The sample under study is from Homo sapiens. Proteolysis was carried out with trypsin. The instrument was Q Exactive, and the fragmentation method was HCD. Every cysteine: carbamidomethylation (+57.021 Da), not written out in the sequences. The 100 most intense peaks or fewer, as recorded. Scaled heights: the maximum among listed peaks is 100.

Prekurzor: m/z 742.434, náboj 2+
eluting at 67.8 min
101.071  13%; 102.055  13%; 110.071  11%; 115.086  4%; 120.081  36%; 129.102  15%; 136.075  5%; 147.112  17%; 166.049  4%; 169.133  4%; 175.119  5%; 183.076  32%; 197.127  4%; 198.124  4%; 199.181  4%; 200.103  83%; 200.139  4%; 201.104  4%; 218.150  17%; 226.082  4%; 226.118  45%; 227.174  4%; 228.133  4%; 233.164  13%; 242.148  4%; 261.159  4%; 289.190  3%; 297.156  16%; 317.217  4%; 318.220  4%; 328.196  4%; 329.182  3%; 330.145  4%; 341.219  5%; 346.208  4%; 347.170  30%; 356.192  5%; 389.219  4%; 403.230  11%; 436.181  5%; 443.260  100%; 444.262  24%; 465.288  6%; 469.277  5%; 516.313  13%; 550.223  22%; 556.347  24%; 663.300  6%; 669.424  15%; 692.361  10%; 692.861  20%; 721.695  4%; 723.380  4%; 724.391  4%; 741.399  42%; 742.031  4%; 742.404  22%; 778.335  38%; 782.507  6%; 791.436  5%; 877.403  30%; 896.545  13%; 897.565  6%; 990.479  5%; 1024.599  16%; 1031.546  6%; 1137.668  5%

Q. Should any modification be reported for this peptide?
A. No, none.

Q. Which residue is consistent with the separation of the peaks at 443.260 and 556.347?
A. The separation is 113.087, consistent with leucine or isoleucine (L/I) at residue mass 113.084.

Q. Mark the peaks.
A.
147.11 y(1) +K
218.15 y(2) +A
346.21 y(3) +Q
443.26 y(4) +P
556.35 y(5) +L
669.42 y(6) +L
782.51 y(7) +L
896.55 y(8) +N
1024.60 y(9) +Q
200.10 b(2) +AQ
347.17 b(3) +F
129.10 y(1)-H2O
200.14 y(2)-H2O
328.20 y(3)-H2O
329.18 y(3)-NH3
183.08 b(2)-NH3
330.15 b(3)-NH3
198.12 int. PQ-CO
199.18 int. LL-CO
226.12 int. PQ
227.17 int. LL
228.13 int. NL
233.16 int. FL-CO
242.15 int. LQ
261.16 int. FL
297.16 int. PQA
341.22 int. NLL
356.19 int. LQN
389.22 int. QFL
469.28 int. LQNL
101.07 imm(Q)
120.08 imm(F)
201.10 b(2) iso1
444.26 y(4) iso1

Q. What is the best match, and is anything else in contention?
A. AQFLQNLLLPQAK (confidence 99%)

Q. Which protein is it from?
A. HAUS augmin-like complex subunit 5 (HAUS5, O94927), residues 196 to 208.